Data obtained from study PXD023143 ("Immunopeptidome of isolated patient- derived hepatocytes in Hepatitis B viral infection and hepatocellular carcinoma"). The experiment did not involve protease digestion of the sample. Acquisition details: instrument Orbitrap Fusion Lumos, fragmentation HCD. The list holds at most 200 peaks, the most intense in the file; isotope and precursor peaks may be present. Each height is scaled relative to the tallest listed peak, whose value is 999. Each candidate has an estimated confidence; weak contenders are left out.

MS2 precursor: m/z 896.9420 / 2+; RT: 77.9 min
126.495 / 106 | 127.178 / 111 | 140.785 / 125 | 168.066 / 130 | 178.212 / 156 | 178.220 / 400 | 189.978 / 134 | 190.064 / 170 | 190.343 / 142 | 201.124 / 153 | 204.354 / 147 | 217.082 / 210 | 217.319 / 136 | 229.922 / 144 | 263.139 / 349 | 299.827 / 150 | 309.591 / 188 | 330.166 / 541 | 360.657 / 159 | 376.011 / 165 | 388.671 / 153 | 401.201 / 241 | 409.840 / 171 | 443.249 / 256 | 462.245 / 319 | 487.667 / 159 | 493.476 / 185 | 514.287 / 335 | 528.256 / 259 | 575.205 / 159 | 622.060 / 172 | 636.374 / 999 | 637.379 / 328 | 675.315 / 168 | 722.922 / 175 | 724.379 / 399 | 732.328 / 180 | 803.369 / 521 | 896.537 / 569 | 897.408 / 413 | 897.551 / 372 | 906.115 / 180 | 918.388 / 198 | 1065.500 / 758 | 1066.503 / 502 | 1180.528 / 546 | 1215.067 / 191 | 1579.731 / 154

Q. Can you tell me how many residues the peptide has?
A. Number of residues: 17.

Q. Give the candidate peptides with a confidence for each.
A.
1. TDILAVDPDEPVHGAPF | near certain

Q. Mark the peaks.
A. 217.08: b2 | 263.14: y2 | 330.17: b3 | 443.25: b4 | 462.25: internal PVHGA | 514.29: b5 | 528.26: y5 | 724.38: y7 | 1065.50: y10 | 1066.50: y10 isotope | 1180.53: y11

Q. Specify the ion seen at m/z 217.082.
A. m/z 217.082, ion b2, the first 2 residues (TD), charge 1+.

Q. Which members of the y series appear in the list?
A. y2, y5, y7, y10 and y11.

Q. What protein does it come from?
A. Desmocollin-3 (DSC3, Q14574), residues 592 to 608.